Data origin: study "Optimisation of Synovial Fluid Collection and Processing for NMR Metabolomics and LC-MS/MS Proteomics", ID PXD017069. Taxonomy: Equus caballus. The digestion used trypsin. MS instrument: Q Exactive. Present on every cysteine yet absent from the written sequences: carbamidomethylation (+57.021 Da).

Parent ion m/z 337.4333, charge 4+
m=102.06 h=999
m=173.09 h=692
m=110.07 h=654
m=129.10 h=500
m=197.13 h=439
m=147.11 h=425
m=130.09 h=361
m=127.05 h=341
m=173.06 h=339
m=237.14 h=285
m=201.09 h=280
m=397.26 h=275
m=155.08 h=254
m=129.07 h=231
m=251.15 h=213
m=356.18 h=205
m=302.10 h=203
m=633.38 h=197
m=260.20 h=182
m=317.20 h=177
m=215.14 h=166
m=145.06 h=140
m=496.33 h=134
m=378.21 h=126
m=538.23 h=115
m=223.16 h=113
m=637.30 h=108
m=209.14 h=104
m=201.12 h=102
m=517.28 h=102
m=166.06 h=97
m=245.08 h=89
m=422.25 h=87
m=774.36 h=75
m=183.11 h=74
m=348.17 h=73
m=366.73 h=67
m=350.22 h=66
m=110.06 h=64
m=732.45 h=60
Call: AEIGDEVHVHLK (very high, 99%)
Formula: C59H95N17O19
Theoretical neutral mass: 1345.6990 Da
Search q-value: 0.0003
Source protein: Ceruloplasmin (CP, F6PQ46)
Residues: 98-109
Protein's organism: Equus caballus
Fragment matches: 147.11 is y1; 260.20 is y2; 397.26 is y3; 496.33 is y4; 633.38 is y5; 317.20 is y5(2+); 732.45 is y6; 366.73 is y6(2+); 517.28 is y9(2+); 201.09 is b2; 129.10 is y1-H2O; 130.09 is y1-NH3; 422.25 is y7-H2O(2+); 173.09 is a2; 145.06 is int. GD-CO; 173.06 is int. GD; 209.14 is int. VH-CO; 223.16 is int. HL-CO; 237.14 is int. VH; 245.08 is int. DE; 251.15 is int. HL; 302.10 is int. GDE; 350.22 is int. VHL; 102.06 is immonium E; 110.07 is immonium H